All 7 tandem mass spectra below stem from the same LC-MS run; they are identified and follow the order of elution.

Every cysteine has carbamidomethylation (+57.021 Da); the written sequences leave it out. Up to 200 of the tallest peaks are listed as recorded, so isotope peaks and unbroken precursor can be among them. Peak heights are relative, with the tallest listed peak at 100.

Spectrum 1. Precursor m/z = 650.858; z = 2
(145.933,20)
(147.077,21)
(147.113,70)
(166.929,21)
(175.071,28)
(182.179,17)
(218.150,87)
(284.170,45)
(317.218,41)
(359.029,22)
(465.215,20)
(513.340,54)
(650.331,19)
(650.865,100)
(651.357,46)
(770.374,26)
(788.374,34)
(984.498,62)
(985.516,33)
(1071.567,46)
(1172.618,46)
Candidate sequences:
- KTEAQETPVVAK, very strong, 99%
Chemical formula: C56H97N15O20
Theoretical neutral mass: 1299.7034 Da
Share of listed intensity explained: 54%
Peaks accounted for: 147.113 y1, 218.150 y2, 317.218 y3, 513.340 y5, 770.374 b7-H2O, 788.374 b7, 984.498 b9, 1071.567 y10, 1172.618 y11

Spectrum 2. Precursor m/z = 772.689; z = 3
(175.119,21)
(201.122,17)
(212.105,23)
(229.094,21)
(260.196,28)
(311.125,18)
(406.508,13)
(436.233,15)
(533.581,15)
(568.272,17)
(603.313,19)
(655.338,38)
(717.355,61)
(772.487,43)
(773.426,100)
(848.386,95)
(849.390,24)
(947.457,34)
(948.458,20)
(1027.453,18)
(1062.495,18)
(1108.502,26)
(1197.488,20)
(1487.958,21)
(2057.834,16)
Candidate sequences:
- SDKPNINEQNNDVMNNNDLK, strong, 90%
Chemical formula: C92H150N30O38S
Theoretical neutral mass: 2315.0448 Da
Share of listed intensity explained: 50%
Peaks accounted for: 229.094 NN internal, 260.196 y2, 568.272 PNINE internal, 603.313 y5, 655.338 b6, 717.355 y6, 848.386 y7, 849.390 y7 isotope, 947.457 y8, 948.458 y8 isotope, 1062.495 y9

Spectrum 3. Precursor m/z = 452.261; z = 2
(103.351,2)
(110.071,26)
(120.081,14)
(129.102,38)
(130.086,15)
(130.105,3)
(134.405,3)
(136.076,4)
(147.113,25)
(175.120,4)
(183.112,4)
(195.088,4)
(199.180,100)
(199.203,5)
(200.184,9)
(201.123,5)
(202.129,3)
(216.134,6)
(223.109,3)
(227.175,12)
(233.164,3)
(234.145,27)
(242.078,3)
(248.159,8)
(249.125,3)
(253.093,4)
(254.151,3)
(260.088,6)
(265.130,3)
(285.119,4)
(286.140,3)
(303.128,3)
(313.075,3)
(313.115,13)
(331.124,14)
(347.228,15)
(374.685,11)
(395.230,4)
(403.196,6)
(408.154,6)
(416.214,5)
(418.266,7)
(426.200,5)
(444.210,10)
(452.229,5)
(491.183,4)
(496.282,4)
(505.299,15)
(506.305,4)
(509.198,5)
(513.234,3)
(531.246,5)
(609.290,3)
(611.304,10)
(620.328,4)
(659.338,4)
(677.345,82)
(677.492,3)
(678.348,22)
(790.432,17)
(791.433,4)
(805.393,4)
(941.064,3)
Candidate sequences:
- LIGDSALSK, very strong, 99%
Chemical formula: C39H70N10O14
Theoretical neutral mass: 902.5073 Da
Share of listed intensity explained: 67%
Peaks accounted for: 129.102 y1-H2O, 130.086 y1-NH3, 130.105 y1-H2O isotope, 147.113 y1, 199.180 a2, 200.184 a2 isotope, 201.123 y4-NH3 2+, 216.134 y2-H2O, 227.175 b2, 234.145 y2, 242.078 GDS-H2O internal, 260.088 GDS internal, 286.140 IGD internal, 331.124 GDSA internal, 347.228 y3, 418.266 y4, 505.299 y5, 506.305 y5 isotope, 620.328 y6, 659.338 y7-H2O, 677.345 y7, 678.348 y7 isotope, 790.432 y8, 791.433 y8 isotope

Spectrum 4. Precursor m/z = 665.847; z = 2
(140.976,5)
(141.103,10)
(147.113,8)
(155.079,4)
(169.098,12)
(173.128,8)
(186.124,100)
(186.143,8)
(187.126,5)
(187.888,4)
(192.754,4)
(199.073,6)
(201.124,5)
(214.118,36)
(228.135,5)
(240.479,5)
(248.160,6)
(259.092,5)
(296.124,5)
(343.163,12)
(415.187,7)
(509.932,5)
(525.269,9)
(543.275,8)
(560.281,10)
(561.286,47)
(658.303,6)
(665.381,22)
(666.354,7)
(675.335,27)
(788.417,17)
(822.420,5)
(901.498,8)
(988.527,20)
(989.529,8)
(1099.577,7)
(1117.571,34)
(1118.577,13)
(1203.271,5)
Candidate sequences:
- NVESLINPSETK, very strong, 99%
Chemical formula: C56H95N15O22
Theoretical neutral mass: 1329.6776 Da
Share of listed intensity explained: 75%
Peaks accounted for: 147.113 y1, 173.128 SL-CO internal, 186.124 a2, 187.126 a2 isotope, 201.124 SL internal, 214.118 b2, 228.135 IN internal, 248.160 y2, 343.163 b3, 525.269 b5-H2O, 543.275 b5, 561.286 y5, 658.303 y6-NH3, 675.335 y6, 788.417 y7, 901.498 y8, 988.527 y9, 989.529 y9 isotope, 1099.577 y10-H2O, 1117.571 y10, 1118.577 y10 isotope

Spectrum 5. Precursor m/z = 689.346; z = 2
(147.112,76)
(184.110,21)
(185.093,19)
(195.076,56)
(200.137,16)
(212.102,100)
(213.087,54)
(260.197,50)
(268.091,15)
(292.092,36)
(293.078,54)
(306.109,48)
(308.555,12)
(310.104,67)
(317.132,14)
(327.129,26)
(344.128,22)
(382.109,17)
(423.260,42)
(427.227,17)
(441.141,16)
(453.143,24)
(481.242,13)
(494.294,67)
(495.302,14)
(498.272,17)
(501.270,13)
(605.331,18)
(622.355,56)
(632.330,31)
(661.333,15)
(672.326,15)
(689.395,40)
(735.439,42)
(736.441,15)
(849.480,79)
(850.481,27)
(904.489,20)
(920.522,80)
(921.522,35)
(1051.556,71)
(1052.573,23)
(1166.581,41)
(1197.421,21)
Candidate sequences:
- NPDMANIQAYLK, very strong, 99%
Chemical formula: C60H96N16O19S
Theoretical neutral mass: 1376.6758 Da
Share of listed intensity explained: 72%
Peaks accounted for: 147.112 y1, 184.110 a2, 185.093 PD-CO internal, 195.076 b2-NH3, 212.102 b2, 213.087 PD internal, 260.197 y2, 310.104 b3-NH3, 327.129 b3, 344.128 PDM internal, 423.260 y3, 427.227 ANIQ internal, 441.141 b4-NH3, 494.294 y4, 605.331 y5-NH3, 622.355 y5, 632.330 y11 2+, 735.439 y6, 736.441 y6 isotope, 849.480 y7, 850.481 y7 isotope, 920.522 y8, 921.522 y8 isotope, 1051.556 y9, 1166.581 y10

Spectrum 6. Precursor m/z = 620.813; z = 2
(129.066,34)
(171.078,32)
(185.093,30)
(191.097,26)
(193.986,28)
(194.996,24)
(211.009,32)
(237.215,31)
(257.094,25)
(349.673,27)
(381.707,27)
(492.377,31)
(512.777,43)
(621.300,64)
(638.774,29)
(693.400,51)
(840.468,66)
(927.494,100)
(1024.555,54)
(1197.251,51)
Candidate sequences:
- TDPSFLEYIR, strong, 90%
Chemical formula: C57H85N13O18
Theoretical neutral mass: 1239.6136 Da
Share of listed intensity explained: 43%
Peaks accounted for: 185.093 PS internal, 512.777 y8 2+, 693.400 y5, 840.468 y6, 927.494 y7, 1024.555 y8

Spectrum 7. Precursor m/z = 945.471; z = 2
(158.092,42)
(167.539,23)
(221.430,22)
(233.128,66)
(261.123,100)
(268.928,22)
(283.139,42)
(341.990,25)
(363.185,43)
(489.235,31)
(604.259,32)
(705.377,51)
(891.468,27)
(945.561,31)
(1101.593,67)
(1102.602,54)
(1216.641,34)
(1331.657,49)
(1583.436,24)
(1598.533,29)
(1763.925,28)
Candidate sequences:
- NAPYIDDPLWGSVVTDK, strong, 90%
Chemical formula: C86H128N20O28
Theoretical neutral mass: 1888.9207 Da
Share of listed intensity explained: 76%
Peaks accounted for: 158.092 a2, 233.128 PY-CO internal, 261.123 PY internal, 283.139 b3, 363.185 y3, 489.235 PYID internal, 604.259 PYIDD internal, 705.377 y7, 891.468 y8, 1101.593 y10, 1102.602 y10 isotope, 1216.641 y11, 1331.657 y12

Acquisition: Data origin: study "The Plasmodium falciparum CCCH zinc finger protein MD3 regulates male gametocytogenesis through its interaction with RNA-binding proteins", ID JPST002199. BioID proximity labelling in gametocytes, streptavidin enrichment of biotinylated proteins, then LC-MS/MS proteomics. The sample: organism: Plasmodium falciparum. The proteins had been digested by trypsin. For these spectra the fragmentation method was HCD.